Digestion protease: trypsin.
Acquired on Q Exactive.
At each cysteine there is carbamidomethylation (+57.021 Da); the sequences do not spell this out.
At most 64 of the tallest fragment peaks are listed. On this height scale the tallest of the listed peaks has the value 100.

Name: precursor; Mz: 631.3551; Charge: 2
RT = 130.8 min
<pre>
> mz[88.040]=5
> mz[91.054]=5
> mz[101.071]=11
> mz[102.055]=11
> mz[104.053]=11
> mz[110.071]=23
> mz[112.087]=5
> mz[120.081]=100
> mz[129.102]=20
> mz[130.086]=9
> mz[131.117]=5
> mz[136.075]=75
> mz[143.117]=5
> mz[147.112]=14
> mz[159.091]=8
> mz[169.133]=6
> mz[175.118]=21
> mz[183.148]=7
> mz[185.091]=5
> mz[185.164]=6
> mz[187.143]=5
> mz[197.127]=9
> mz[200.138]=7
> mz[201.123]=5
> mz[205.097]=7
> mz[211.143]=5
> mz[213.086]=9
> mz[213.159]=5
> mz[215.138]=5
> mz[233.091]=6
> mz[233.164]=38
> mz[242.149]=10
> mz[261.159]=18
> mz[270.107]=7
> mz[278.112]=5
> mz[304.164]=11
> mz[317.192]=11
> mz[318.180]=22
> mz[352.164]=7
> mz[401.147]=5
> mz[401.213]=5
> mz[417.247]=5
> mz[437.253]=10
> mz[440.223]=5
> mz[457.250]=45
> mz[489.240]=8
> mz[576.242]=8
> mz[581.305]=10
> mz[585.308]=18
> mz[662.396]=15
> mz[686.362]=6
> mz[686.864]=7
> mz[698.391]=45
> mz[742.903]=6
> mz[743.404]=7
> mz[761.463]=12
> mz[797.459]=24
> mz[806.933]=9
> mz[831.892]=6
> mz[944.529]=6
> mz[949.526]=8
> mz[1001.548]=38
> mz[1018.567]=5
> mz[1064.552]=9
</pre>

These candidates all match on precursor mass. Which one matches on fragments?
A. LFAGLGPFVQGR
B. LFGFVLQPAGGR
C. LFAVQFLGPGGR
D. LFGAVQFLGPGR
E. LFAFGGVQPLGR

Option B.

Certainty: 99%
Peaks accounted for:
mz,ion
101.071,imm. Q
112.087,imm. R-NH3
120.081,imm. F
175.118,y1
185.164,int VL-CO
205.097,int FG
213.159,int VL
233.164,a2
242.149,int LQ
261.159,b2
304.164,int GFV
318.180,b3
352.164,int FGF
417.247,int GFVL
440.223,y5-NH3
457.250,y5
585.308,y6
698.391,y7
797.459,y8
944.529,y9
1001.548,y10
Apparently also in the isolation window: VPDGMVGFIIGR (2+), giving b2 197.127, y6 662.396, y7 761.463, y9 949.526, y10 1064.552